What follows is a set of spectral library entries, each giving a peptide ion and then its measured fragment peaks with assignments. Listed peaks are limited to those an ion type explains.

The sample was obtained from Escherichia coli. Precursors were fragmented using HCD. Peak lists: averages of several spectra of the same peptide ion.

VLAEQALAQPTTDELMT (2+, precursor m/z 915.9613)
- productMz:185.165 h:213 assignment:a2
- productMz:213.159 h:349 assignment:b2
- productMz:233.095 h:174 assignment:y2-H2O
- productMz:251.106 h:515 assignment:y2
- productMz:284.196 h:253 assignment:b3
- productMz:346.124 h:245 assignment:internal TDE
- productMz:346.178 h:95 assignment:y3-H2O
- productMz:358.160 h:192 assignment:internal DEL
- productMz:395.229 h:108 assignment:b4-H2O
- productMz:400.182 h:187 assignment:internal AEQA
- productMz:413.243 h:99 assignment:b4
- productMz:415.182 h:899 assignment:internal PTTD
- productMz:459.208 h:145 assignment:internal TDEL
- productMz:541.299 h:177 assignment:b5
- productMz:544.225 h:1000 assignment:internal PTTDE
- productMz:594.324 h:134 assignment:b6-H2O
- productMz:595.315 h:96 assignment:b6-NH3
- productMz:612.336 h:624 assignment:b6
- productMz:657.309 h:673 assignment:internal PTTDEL
- productMz:725.420 h:435 assignment:b7
- productMz:796.457 h:550 assignment:b8
- productMz:907.407 h:553 assignment:y8
- productMz:924.515 h:781 assignment:b9
- productMz:1017.455 h:130 assignment:y9-H2O
Match probability: 0.99

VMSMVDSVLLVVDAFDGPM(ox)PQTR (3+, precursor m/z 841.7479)
- productMz:175.119 h:300 assignment:y1
- productMz:187.072 h:90 assignment:internal DA
- productMz:187.108 h:76 assignment:internal SV
- productMz:191.118 h:144 assignment:internal AF-CO
- productMz:199.145 h:74 assignment:internal VV
- productMz:199.180 h:96 assignment:internal LL-CO
- productMz:203.121 h:458 assignment:a2
- productMz:215.103 h:158 assignment:internal VD
- productMz:219.113 h:205 assignment:internal AF
- productMz:226.119 h:74 assignment:internal PQ
- productMz:227.176 h:118 assignment:internal LL
- productMz:231.117 h:238 assignment:b2
- productMz:263.103 h:73 assignment:internal FD
- productMz:276.167 h:134 assignment:y2
- productMz:286.140 h:305 assignment:internal VDA
- productMz:314.172 h:166 assignment:internal VVD
- productMz:318.148 h:220 assignment:b3
- productMz:373.187 h:175 assignment:y6²⁺
- productMz:401.697 h:103 assignment:y7²⁺
- productMz:415.218 h:81 assignment:internal DSVL
- productMz:484.252 h:109 assignment:y4-NH3
- productMz:501.279 h:1000 assignment:y4
- productMz:681.369 h:214 assignment:y6-CH4SO
- productMz:738.389 h:699 assignment:y7-CH4SO
- productMz:745.366 h:325 assignment:y6
- productMz:802.388 h:750 assignment:y7
- productMz:831.381 h:131 assignment:b8-H2O
- productMz:849.381 h:149 assignment:b8
- productMz:853.416 h:322 assignment:y8-CH4SO
- productMz:917.414 h:459 assignment:y8
- productMz:962.469 h:246 assignment:b9
- productMz:1000.485 h:247 assignment:y9-CH4SO
- productMz:1057.542 h:119 assignment:b10-H2O
- productMz:1064.482 h:248 assignment:y9
- productMz:1071.520 h:134 assignment:y10-CH4SO
- productMz:1075.551 h:175 assignment:b10
- productMz:1135.520 h:142 assignment:y10
- productMz:1186.549 h:220 assignment:y11-CH4SO
- productMz:1250.547 h:227 assignment:y11
- productMz:1285.616 h:147 assignment:y12-CH4SO
- productMz:1349.619 h:162 assignment:y12
Match probability: 0.99